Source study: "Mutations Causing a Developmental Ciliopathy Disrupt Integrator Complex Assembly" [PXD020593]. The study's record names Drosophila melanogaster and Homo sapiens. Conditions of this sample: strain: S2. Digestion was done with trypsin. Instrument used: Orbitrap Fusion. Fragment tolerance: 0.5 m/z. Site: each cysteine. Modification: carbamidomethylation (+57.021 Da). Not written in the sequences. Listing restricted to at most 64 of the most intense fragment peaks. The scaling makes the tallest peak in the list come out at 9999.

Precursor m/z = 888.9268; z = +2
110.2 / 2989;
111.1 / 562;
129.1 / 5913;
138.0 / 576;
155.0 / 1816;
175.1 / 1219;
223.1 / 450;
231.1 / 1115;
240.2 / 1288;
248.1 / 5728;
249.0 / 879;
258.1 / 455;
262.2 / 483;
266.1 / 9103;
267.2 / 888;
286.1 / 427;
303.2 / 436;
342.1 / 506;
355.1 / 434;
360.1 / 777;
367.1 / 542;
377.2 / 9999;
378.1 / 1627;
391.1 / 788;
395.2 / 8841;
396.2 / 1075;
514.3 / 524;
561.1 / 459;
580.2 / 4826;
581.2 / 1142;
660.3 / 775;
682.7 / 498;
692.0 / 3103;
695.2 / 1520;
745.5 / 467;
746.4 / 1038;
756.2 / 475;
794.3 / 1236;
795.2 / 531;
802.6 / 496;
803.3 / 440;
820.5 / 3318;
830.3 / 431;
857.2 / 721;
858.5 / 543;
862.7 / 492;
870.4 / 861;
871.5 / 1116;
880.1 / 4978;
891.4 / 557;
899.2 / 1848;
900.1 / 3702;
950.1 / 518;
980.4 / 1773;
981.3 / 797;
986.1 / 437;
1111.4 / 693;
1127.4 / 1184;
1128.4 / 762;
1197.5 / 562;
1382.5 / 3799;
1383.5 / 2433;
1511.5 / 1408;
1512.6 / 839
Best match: HKEPGTFWVDNYQR (firm, 99%)
Monoisotopic mass: 1775.8380 Da | Intensity explained: 65% | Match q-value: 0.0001 | Protein's organism: Drosophila melanogaster
Fragment ions:
110.2 / 2989 [unassigned];
111.1 / 562 [unassigned];
129.1 / 5913 [unassigned];
138.0 / 576 [unassigned];
155.0 / 1816 [unassigned];
175.1 / 1219 [y1];
223.1 / 450 [unassigned];
231.1 / 1115 [unassigned];
240.2 / 1288 [unassigned];
248.1 / 5728 [b2-H2O];
249.0 / 879 [unassigned];
258.1 / 455 [unassigned];
262.2 / 483 [unassigned];
266.1 / 9103 [b2];
267.2 / 888 [unassigned];
286.1 / 427 [y2-NH3];
303.2 / 436 [y2];
342.1 / 506 [unassigned];
355.1 / 434 [unassigned];
360.1 / 777 [unassigned];
367.1 / 542 [a3];
377.2 / 9999 [b3-H2O];
378.1 / 1627 [unassigned];
391.1 / 788 [unassigned];
395.2 / 8841 [b3];
396.2 / 1075 [b3 iso1];
514.3 / 524 [unassigned];
561.1 / 459 [unassigned];
580.2 / 4826 [y4];
581.2 / 1142 [y4 iso1];
660.3 / 775 [unassigned];
682.7 / 498 [unassigned];
692.0 / 3103 [y11²⁺];
695.2 / 1520 [y5];
745.5 / 467 [unassigned];
746.4 / 1038 [unassigned];
756.2 / 475 [y12²⁺];
794.3 / 1236 [y6];
795.2 / 531 [y6 iso1];
802.6 / 496 [unassigned];
803.3 / 440 [unassigned];
820.5 / 3318 [y13²⁺];
830.3 / 431 [unassigned];
857.2 / 721 [unassigned];
858.5 / 543 [unassigned];
862.7 / 492 [unassigned];
870.4 / 861 [unassigned];
871.5 / 1116 [unassigned];
880.1 / 4978 [p-H2O²⁺];
891.4 / 557 [unassigned];
899.2 / 1848 [unassigned];
900.1 / 3702 [unassigned];
950.1 / 518 [unassigned];
980.4 / 1773 [y7];
981.3 / 797 [y7 iso1];
986.1 / 437 [unassigned];
1111.4 / 693 [unassigned];
1127.4 / 1184 [y8];
1128.4 / 762 [y8 iso1];
1197.5 / 562 [b10];
1382.5 / 3799 [y11];
1383.5 / 2433 [y11 iso1];
1511.5 / 1408 [y12];
1512.6 / 839 [y12 iso1]